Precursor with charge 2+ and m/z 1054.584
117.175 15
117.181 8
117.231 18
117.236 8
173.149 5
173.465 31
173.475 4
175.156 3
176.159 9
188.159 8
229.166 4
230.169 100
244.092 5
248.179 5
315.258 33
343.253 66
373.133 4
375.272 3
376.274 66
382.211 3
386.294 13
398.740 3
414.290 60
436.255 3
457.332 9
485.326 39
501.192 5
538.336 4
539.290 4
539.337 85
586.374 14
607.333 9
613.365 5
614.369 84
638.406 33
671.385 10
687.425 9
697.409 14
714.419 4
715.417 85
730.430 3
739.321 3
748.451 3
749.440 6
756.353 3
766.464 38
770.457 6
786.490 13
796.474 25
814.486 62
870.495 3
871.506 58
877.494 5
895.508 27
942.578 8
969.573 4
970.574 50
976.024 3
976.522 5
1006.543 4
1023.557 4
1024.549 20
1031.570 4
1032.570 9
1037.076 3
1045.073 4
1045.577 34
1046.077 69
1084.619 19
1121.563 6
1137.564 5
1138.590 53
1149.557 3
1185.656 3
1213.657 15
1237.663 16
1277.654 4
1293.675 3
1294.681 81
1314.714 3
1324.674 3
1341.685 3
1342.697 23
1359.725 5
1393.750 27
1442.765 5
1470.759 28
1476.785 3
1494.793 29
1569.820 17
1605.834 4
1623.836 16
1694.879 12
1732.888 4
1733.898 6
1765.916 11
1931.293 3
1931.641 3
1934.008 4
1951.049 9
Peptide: [TMT6plex]-LAAETVGVNEEQVYK[TMT6plex]
Probability correct: 99%
PTMs: a TMT 6/10/11-plex tag on the N-terminus and a TMT 6/10/11-plex tag on K15
Monoisotopic mass: 2107.1567 Da
Matched intensity: 85%
Source protein: Thioredoxin-like fold domain-containing protein (CTHT_0055090, G0SBX0)
Position in protein: 145-159
Order taken from the database: none
Peak annotations:
- cleaved tag, 230.17
- y2, 539.34
- b5, 715.42
- b4, 614.37
- y9, 1294.68
- precursor-NH3(2+), 1046.08
- y1, 376.27
- b1, 343.25
- b6, 814.49
- b2, 414.29
- b7, 871.51
- y7, 1138.59
- b8, 970.57
- b3, 485.33
- y4, 766.46
- precursor-H2O(2+), 1045.58
- y3, 638.41
- a1, 315.26
- y11, 1494.79
- b12, 1470.76
- y5, 895.51
- y10, 1393.75
- b6-H2O, 796.47
- b11, 1342.70
- y6, 1024.55
- b9, 1084.62
- b13, 1569.82
- y8, 1237.66
- y12, 1623.84
- b10, 1213.66
- b5-H2O, 697.41
- a4, 586.37
- a6, 786.49
- a2, 386.29
- y13, 1694.88
- y14, 1765.92
- a5, 687.43
- a3, 457.33
- a8, 942.58
- y7-NH3, 1121.56
- y4-NH3, 749.44
- b14+i, 1733.90
- internal-NEEQ, 501.19
- internal-NE, 244.09
- a12, 1442.77
- y5-H2O, 877.49
- b14, 1732.89
- y9-NH3, 1277.65
- internal-NEE, 373.13
- y6-H2O, 1006.54
- y12-H2O, 1605.83
- y4-H2O, 748.45
- y11-H2O, 1476.79
- a11, 1314.71

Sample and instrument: Sample species: Thermochaetoides thermophila. Sample details: strain: CGMCC 3.17990; material: mycelium; medium: CCM medium; time: 3 days growth; temperature: 30, 50 and 55 °C mixed in one TMT set; fraction: 10. Digestion protease: trypsin. Instrument: Q Exactive Plus; fragmentation: HCD.